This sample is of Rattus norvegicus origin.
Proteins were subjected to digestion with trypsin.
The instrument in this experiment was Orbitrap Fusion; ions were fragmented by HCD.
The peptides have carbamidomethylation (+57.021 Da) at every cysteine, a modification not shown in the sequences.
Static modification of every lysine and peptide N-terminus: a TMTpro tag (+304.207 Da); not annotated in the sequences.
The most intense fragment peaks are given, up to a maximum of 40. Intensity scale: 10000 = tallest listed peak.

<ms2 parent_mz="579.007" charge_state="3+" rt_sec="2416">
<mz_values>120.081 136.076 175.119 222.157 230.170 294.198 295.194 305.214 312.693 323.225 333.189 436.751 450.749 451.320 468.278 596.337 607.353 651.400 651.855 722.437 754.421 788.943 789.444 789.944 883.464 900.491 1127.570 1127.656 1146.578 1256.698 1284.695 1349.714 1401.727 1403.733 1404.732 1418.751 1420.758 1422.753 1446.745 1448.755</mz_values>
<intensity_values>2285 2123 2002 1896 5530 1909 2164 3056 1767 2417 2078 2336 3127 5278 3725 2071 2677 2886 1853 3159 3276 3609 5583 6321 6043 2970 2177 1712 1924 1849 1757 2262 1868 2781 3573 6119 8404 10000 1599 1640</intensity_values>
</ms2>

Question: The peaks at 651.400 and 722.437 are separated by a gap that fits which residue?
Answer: Gap of 71.037 observed, consistent with residue mass 71.037 for alanine (A).

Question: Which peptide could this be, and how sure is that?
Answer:
#1 YRFEIAAEK (confident, 99%)

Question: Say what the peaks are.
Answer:
imm. F: 120.081
imm. Y: 136.076
intact tag: 305.214
b2(2+): 312.693
b4(2+): 450.749
y1: 451.320
b1: 468.278
b2-17: 607.353
y3: 651.400
y4: 722.437
b3-17: 754.421
b4-17: 883.464
b4: 900.491
a8: 1256.698
b8: 1284.695

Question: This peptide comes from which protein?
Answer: Phytanoyl-CoA hydroxylase-interacting protein-like (Phyhipl, Q6AYN4), residues 249 to 257 (other genes whose proteins hold it: 1).